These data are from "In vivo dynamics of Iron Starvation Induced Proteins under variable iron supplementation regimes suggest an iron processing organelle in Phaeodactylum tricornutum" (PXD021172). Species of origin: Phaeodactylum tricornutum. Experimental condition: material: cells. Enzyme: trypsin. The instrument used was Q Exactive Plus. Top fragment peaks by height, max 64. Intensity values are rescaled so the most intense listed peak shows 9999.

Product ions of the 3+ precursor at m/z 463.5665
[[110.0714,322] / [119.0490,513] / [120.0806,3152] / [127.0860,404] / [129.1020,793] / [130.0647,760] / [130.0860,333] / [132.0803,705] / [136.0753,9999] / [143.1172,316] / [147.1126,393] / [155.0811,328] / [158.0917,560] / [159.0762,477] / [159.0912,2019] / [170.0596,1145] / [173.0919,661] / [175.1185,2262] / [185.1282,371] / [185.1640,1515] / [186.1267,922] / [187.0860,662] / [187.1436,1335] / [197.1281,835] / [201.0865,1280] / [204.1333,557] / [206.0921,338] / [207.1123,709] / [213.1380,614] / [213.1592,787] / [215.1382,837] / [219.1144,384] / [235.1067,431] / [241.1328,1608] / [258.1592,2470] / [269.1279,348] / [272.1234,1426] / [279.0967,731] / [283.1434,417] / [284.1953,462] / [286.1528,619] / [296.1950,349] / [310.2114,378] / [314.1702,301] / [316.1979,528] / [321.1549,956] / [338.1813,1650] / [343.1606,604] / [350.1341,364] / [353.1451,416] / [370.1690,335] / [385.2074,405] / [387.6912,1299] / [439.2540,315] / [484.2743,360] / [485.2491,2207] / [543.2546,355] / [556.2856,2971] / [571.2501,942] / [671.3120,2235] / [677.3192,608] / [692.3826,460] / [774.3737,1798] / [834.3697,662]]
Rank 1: VLAEAAYDAFYR
ID confidence: 99%
Theoretical neutral mass: 1387.6772 Da; Bond coverage: 9 of 11; Neutral mass: 1387.678 Da; Order not shown by the fragments: V1-L2, E4-A5
Ions assigned: 120.0806 immonium F; 136.0753 immonium Y; 158.0917 y1-NH3; 173.0919 int(AE-CO); 175.1185 y1; 185.1282 int(LA); 185.1640 a2; 201.0865 int(AE); 207.1123 int(AY-CO); 213.1592 b2; 235.1067 int(AY); 272.1234 int(AEA); 279.0967 int(YD); 284.1953 b3; 314.1702 int(LAE); 321.1549 y2-NH3; 338.1813 y2; 343.1606 int(AEAA); 350.1341 int(AYD); 385.2074 int(LAEA); 484.2743 b5; 485.2491 y3; 556.2856 y4; 671.3120 y5; 834.3697 y6